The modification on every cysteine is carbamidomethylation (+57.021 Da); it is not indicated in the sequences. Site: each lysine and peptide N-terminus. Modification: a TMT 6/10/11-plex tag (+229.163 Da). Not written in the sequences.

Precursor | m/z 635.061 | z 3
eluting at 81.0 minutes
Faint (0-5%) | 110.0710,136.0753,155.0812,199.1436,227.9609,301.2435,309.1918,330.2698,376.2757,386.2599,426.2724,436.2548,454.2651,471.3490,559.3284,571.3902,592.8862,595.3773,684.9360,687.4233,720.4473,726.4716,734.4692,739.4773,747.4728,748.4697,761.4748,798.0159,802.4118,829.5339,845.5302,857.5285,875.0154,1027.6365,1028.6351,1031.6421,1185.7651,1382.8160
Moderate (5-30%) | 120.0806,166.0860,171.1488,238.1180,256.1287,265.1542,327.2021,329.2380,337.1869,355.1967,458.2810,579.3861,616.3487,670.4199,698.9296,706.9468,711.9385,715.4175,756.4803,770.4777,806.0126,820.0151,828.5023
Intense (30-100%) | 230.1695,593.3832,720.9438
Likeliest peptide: VETGVLKPGTVVVF
Estimated probability: 0.99
Alternatives: nothing close
Chemical formula: C84[13C]8H153N17[15N]2O23; Observed mass: 1902.161 Da
Identified fragments: 166.09: y1, 265.15: y2, 329.24: b1, 458.28: b2, 559.33: b3, 616.35: b4, 715.42: b5, 828.50: b6, 1185.77: b7, 593.38: b7 2+, 670.42: b9 2+, 720.94: b10 2+, 770.48: b11 2+, 820.02: b12 2+, 711.94: b10-H2O 2+, 761.47: b11-H2O 2+, 301.24: a1, 687.42: a5, 155.08: int(PG), 171.15: int(VV-CO), 199.14: int(VV), 238.12: int(PGT-H2O), 256.13: int(PGT), 355.20: int(PGTV), 454.27: int(PGTVV), 471.35: int(LK), 120.08: immonium F, 230.17: cleaved tag

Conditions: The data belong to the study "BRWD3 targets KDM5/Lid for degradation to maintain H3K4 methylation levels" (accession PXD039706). Species of origin: Drosophila melanogaster. Sample details: material: embryos; time: 18-24 h after egg laying; extract: anti-HA immunoprecipitation; mixed conditions: BRWD3-HA IP and Oregon-R control IP, 3 replicates each. enzyme=trypsin. The peptide ions were fragmented by HCD; the mass spectrometer was Orbitrap Fusion.